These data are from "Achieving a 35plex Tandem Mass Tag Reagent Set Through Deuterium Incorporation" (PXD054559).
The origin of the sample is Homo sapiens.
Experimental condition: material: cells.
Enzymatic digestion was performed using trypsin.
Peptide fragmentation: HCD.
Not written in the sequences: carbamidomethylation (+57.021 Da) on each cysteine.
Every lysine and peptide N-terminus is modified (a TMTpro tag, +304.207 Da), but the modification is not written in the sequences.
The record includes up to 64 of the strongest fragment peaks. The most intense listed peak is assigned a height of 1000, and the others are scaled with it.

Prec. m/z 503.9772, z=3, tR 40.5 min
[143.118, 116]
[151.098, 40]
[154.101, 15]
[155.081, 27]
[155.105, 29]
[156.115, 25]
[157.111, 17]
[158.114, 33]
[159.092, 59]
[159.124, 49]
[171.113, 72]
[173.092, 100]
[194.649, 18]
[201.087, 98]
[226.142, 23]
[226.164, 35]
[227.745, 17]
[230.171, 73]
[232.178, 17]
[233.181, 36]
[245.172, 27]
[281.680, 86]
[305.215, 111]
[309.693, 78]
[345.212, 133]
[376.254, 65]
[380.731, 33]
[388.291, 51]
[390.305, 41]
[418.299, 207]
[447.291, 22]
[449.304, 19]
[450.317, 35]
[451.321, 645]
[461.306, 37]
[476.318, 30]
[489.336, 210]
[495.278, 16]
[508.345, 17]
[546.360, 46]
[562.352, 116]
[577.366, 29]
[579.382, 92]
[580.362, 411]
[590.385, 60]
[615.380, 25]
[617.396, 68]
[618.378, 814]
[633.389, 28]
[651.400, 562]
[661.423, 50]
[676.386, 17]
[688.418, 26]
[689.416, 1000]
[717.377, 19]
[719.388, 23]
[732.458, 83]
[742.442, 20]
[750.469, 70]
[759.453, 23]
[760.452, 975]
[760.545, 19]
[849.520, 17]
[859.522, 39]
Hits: {"LAEAAVAEK": "99%"}
Mods: only the fixed ones
Chemical formula: C55[13C]14H118N12[15N]4O20
Precursor mass error: +2.5 ppm
Share of listed intensity explained: 80%
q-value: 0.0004
Observed mass: 1508.910 Da
Residues whose order the peaks leave open: none
Fragment assignments: 451.321 = y1, 226.164 = y1(2+), 580.362 = y2, 651.400 = y3, 750.469 = y4, 418.299 = b1, 489.336 = b2, 618.378 = b3, 689.416 = b4, 760.452 = b5, 859.522 = b6, 562.352 = y2-18, 281.680 = y2-18(2+), 633.389 = y3-18, 732.458 = y4-18, 742.442 = b5-18, 390.305 = a1, 590.385 = a3, 661.423 = a4, 143.118 = int AV-28, 171.113 = int AV, 173.092 = int AE-28, 201.087 = int AE, 305.215 = tag ion